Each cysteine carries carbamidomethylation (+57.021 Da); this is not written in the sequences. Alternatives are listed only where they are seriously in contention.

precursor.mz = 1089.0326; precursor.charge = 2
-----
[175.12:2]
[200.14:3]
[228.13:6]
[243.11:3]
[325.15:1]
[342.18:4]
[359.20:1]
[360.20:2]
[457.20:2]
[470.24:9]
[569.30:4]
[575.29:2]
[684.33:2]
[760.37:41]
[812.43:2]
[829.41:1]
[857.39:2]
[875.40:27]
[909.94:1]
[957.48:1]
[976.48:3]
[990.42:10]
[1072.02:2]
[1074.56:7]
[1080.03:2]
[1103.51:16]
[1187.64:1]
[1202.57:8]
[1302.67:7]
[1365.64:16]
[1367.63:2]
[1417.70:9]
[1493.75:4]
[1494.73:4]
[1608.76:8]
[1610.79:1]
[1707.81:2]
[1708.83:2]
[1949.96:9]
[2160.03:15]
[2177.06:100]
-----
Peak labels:
m/z 175.12: y(1)
m/z 360.20: y(3)
m/z 575.29: y(6)
m/z 760.37: y(8)
m/z 875.40: y(9)
m/z 990.42: y(10)
m/z 1103.51: y(11)
m/z 1202.57: y(12)
m/z 1365.64: y(13)
m/z 1493.75: y(14)
m/z 1608.76: y(15)
m/z 1707.81: y(16)
m/z 228.13: b(2)
m/z 342.18: b(3)
m/z 470.24: b(4)
m/z 569.30: b(5)
m/z 684.33: b(6)
m/z 812.43: b(7)
m/z 1074.56: b(9)
m/z 1187.64: b(10)
m/z 1302.67: b(11)
m/z 1417.70: b(12)
m/z 857.39: y(9)-H2O
m/z 909.94: y(17)-NH3^2+
m/z 325.15: b(3)-NH3
m/z 957.48: b(8)-H2O
m/z 200.14: a(2)
m/z 1080.03: prec-H2O^2+
m/z 2177.06: prec
m/z 243.11: internal NQ
m/z 457.20: internal NQVD
Top candidate: NLNQVDKYVLDN[Deamidated]GQGGTGQR
Reliability: almost certain
Theoretical neutral mass: 2176.0509 Da
Precursor mass error: -0.1 ppm
Backbone bonds with an ion: 14 of 19
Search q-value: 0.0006
Taxon: Enterobacter cloacae
Measured neutral mass: 2176.051 Da
Order not shown by the fragments: N1-L2, G13-Q14, G15-T17, G18-Q19

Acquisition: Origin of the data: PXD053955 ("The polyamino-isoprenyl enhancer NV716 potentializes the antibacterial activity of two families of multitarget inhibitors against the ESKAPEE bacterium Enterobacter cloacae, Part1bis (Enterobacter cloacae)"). Derived from Enterobacter cloacae. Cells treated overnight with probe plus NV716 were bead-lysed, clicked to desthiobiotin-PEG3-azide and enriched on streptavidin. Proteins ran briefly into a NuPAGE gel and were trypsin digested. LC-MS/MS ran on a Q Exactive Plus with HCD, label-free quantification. Recorded for this sample: strain: ATCC 23355; material: cell lysate; extract: streptavidin enrichment of click-labelled proteins. Enzyme: trypsin. Measurements were performed with Q Exactive Plus as the instrument. These are deconvoluted peaks, so an ion of higher charge, the precursor included, can appear at its 1+ m/z.